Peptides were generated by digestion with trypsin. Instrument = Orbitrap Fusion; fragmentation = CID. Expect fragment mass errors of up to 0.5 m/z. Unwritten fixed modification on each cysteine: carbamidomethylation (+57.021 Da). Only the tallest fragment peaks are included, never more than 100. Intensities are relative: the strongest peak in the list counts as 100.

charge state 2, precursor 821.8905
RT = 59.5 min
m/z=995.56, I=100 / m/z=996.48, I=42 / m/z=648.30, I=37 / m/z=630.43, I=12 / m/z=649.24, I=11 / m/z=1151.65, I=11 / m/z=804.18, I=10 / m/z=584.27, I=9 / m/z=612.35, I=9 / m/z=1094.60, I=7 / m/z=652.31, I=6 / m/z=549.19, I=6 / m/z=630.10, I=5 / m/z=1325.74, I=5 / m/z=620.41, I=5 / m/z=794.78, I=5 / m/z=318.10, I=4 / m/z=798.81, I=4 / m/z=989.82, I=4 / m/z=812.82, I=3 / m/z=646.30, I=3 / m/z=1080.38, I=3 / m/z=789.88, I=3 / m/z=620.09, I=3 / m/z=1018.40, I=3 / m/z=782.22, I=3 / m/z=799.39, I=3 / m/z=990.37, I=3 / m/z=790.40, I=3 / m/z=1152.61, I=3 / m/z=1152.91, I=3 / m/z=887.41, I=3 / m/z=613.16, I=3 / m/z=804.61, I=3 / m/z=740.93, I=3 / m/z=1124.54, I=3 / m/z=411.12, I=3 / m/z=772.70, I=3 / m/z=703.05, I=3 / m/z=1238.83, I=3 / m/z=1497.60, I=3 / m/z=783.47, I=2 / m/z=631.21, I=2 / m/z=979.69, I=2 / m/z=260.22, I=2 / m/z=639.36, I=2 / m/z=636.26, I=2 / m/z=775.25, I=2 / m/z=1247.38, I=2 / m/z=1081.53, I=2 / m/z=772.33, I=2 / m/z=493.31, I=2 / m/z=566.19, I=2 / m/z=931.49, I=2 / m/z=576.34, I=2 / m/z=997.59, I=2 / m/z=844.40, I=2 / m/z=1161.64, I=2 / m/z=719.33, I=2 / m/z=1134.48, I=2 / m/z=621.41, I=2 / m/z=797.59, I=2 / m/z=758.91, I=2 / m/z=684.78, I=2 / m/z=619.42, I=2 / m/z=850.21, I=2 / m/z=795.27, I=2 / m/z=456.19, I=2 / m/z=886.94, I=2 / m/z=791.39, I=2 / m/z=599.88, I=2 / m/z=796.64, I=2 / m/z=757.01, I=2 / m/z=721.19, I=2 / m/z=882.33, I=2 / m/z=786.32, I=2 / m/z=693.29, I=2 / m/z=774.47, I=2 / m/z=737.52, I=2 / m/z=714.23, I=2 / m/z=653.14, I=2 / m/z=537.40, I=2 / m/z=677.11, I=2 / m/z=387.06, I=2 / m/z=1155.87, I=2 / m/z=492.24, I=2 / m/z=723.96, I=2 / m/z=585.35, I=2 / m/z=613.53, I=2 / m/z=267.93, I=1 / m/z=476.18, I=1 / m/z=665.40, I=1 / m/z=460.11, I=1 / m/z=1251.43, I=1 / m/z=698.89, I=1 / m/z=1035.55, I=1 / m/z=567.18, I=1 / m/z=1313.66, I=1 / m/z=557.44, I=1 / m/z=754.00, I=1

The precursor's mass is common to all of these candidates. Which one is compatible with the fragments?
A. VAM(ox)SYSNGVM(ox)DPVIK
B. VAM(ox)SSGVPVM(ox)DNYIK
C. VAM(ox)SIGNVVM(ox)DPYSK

B, that is, VAM(ox)SSGVPVM(ox)DNYIK.

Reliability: 0.99
Peak identities: y2 = 260.22, b3 = 318.10, b6 = 549.19, b7-H2O = 630.43, b7 = 648.30, b7 13C = 649.24, y5 = 652.31, y5 13C = 653.14, y14++ = 772.33, y6 = 799.39, y8 = 995.56, y8 13C = 996.48, y9 = 1094.60, y10 = 1151.65, y10 13C = 1152.61, y12 = 1325.74